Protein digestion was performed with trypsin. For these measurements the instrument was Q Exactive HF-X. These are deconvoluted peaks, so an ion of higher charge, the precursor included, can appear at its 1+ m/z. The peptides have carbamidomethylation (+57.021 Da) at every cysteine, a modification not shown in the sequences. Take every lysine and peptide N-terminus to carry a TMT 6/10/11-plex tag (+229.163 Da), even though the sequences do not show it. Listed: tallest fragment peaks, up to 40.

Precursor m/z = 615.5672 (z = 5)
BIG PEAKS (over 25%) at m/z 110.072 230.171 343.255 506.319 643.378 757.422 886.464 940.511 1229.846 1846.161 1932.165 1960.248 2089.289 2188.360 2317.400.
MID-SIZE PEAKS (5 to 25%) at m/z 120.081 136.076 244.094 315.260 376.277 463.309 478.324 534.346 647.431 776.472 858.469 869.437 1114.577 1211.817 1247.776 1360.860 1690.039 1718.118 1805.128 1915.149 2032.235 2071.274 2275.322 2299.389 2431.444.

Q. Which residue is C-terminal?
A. K = lysine.

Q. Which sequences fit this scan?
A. LYHNEVEIEKLNKELASK
P(correct): 99%
Next best: nothing close

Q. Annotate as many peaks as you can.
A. 110.072 -> immonium H, 136.076 -> immonium Y, 230.171 -> intact tag, 244.094 -> int NE, 315.260 -> a1, 343.255 -> b1, 376.277 -> y1, 463.309 -> y2, 478.324 -> a2, 506.319 -> b2, 534.346 -> y3, 643.378 -> b3, 647.431 -> y4, 757.422 -> b4, 776.472 -> y5, 858.469 -> a5, 869.437 -> b5-NH3, 886.464 -> b5, 1114.577 -> b7, 1247.776 -> y7, 1360.860 -> y8, 1718.118 -> y9, 1960.248 -> y11, 2071.274 -> y12-H2O, 2089.289 -> y12, 2188.360 -> y13, 2299.389 -> y14-H2O, 2317.400 -> y14, 2431.444 -> y15

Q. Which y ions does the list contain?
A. y1, y2, y3, y4, y5, y7, y8, y9, y11, y12, y13, y14 and y15.